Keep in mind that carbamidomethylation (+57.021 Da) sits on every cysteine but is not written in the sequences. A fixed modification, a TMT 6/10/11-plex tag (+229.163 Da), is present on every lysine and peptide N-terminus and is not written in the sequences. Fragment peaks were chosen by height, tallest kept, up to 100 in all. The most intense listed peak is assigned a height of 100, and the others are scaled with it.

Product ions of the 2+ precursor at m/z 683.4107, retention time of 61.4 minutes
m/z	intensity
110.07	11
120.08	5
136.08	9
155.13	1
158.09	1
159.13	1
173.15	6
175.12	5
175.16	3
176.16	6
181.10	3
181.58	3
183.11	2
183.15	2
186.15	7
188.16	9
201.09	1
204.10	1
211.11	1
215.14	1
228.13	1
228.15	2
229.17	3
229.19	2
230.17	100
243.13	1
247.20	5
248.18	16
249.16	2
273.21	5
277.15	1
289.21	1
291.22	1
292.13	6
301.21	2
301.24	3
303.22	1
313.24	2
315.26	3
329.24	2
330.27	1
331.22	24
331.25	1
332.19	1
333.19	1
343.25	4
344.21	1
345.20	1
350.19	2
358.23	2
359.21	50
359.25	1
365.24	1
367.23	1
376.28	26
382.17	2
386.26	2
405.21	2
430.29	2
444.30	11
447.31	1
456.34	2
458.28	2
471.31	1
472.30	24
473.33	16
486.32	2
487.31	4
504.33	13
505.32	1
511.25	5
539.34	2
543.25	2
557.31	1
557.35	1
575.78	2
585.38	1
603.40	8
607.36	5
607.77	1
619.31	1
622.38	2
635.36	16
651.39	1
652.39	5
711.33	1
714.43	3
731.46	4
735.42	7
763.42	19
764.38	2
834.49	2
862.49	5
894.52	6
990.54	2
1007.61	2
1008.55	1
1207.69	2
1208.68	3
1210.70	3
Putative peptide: EIYQVQK, 0.99
Modified residues: only the fixed ones
Molecular formula: C57[13C]8H106N12[15N]2O17
Calculated monoisotopic mass: 1364.8069 Da
Precursor error: -0.1 ppm
Matched intensity: 64%
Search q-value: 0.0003
Order not fixed by the main ion series: none
Explained peaks: 230.17 intact tag | 359.21 b(1) | 376.28 y(1) | 472.30 b(2) | 331.22 a(1) | 763.42 b(4) | 635.36 b(3) | 504.33 y(2) | 444.30 a(2) | 136.08 Y immonium | 603.40 y(3) | 735.42 a(4) | 894.52 y(5) | 292.13 YQ internal | 607.36 a(3) | 862.49 b(5) | 731.46 y(4) | 487.31 y(2)-NH3 | 714.43 y(4)-NH3 | 405.21 IYQ internal | 1007.61 y(6) | 249.16 IY-CO internal | 834.49 a(5) | 990.54 b(6) | 486.32 y(2)-H2O | 277.15 IY internal | 228.13 QV internal | 359.25 y(1)-NH3

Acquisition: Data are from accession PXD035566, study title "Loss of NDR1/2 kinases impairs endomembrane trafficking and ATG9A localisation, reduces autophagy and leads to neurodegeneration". organism=Mus musculus. Recorded for this sample: strain: C57BL/6J background; material: hippocampus; time: postnatal day 20; extract: total proteome (phospho-enrichment flow-through), high-pH reversed-phase fraction; tmt mix: 5 control and 5 Ndr1/2 double knockout hippocampi; fraction: high-pH fraction 4. Peptides were generated by digestion with trypsin. The fragmentation method was HCD, and the measurements were made on Orbitrap Eclipse.